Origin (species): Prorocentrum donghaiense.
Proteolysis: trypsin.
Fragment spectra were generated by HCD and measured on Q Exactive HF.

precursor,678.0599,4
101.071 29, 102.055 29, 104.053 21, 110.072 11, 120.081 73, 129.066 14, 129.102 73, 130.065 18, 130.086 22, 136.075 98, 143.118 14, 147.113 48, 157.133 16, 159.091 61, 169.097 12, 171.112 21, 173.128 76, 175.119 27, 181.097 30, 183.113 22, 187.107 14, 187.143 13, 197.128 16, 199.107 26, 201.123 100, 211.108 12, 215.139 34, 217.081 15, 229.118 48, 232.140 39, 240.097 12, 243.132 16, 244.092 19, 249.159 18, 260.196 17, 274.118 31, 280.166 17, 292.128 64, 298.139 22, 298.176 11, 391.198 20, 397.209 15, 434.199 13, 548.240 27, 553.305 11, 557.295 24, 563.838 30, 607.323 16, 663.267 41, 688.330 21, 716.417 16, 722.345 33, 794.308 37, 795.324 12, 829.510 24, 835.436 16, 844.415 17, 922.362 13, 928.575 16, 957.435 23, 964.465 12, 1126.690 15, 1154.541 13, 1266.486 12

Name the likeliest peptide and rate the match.
YQVPAEVGVQSWVTDQQMDNSDGR (confident, 99%)

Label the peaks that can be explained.
y1 175.12, y2 232.14, y4 434.20, y5 548.24, y6 663.27, y7 794.31, y8 922.36, y11 1266.49, b2 292.13, b3 391.20, b6 688.33, b8 844.42, b2-H2O 274.12, internal-PAE 298.14, internal-VPAE 397.21, immonium Q 101.07, immonium E 102.06, immonium M 104.05, immonium Y 136.08, immonium W 159.09

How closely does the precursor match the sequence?
The error is -1.2 ppm relative to the theoretical m/z of 678.0607.

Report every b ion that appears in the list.
b2, b3, b6 and b8.

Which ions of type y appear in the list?
y1, y2, y4, y5, y6, y7, y8 and y11.

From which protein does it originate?
60S ribosomal protein L27 (PCOR1329_LOCUS39326, A0ABN9TIU4, Prorocentrum cordatum), residues 153 to 176 (other genes whose proteins hold it: 3).